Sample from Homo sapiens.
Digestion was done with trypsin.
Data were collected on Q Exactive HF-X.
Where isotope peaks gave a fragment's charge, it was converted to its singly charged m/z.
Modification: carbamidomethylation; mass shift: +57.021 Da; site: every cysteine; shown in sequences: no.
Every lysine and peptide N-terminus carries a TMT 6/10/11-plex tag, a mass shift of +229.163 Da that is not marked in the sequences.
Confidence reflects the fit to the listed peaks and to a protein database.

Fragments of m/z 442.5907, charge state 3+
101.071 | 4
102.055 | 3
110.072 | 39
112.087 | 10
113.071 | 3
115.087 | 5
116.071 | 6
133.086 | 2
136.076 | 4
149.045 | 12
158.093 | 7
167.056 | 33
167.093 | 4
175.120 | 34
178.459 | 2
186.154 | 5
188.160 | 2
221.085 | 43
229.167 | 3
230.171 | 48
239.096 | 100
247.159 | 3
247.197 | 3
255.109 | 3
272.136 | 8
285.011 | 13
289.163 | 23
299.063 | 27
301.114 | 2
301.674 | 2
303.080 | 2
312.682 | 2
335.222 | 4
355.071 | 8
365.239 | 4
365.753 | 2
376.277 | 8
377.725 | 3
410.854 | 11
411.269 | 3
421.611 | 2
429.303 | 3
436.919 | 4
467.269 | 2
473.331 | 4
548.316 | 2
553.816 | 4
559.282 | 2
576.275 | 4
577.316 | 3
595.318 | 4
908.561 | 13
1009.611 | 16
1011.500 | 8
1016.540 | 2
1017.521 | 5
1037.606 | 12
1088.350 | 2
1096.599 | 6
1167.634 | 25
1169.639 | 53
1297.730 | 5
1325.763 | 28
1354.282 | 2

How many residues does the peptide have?
A total of 7 residues.

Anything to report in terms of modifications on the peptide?
No, none to report.

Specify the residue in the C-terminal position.
That is arginine (R).

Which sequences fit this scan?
{"YKASENR": 0.99}

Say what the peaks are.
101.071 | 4 [none]
102.055 | 3 [immonium E]
110.072 | 39 [none]
112.087 | 10 [immonium R-NH3]
113.071 | 3 [none]
115.087 | 5 [none]
116.071 | 6 [none]
133.086 | 2 [none]
136.076 | 4 [immonium Y]
149.045 | 12 [none]
158.093 | 7 [y1-NH3+]
167.056 | 33 [none]
167.093 | 4 [none]
175.120 | 34 [y1+]
178.459 | 2 [none]
186.154 | 5 [none]
188.160 | 2 [none]
221.085 | 43 [none]
229.167 | 3 [none]
230.171 | 48 [whole tag]
239.096 | 100 [none]
247.159 | 3 [none]
247.197 | 3 [none]
255.109 | 3 [none]
272.136 | 8 [y2-NH3+]
285.011 | 13 [none]
289.163 | 23 [y2+]
299.063 | 27 [none]
301.114 | 2 [none]
301.674 | 2 [none]
303.080 | 2 [none]
312.682 | 2 [none]
335.222 | 4 [none]
355.071 | 8 [none]
365.239 | 4 [a1+]
365.753 | 2 [none]
376.277 | 8 [none]
377.725 | 3 [none]
410.854 | 11 [none]
411.269 | 3 [b3++]
421.611 | 2 [none]
429.303 | 3 [none]
436.919 | 4 [precursor-NH3+++]
467.269 | 2 [y6++]
473.331 | 4 [none]
548.316 | 2 [none]
553.816 | 4 [none]
559.282 | 2 [none]
576.275 | 4 [y5+]
577.316 | 3 [none]
595.318 | 4 [none]
908.561 | 13 [b4+]
1009.611 | 16 [a5+]
1011.500 | 8 [none]
1016.540 | 2 [none]
1017.521 | 5 [none]
1037.606 | 12 [b5+]
1088.350 | 2 [none]
1096.599 | 6 [none]
1167.634 | 25 [none]
1169.639 | 53 [none]
1297.730 | 5 [none]
1325.763 | 28 [precursor+]
1354.282 | 2 [none]

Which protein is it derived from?
E2F-associated phosphoprotein (EAPP, Q56P03), residues 220 to 226.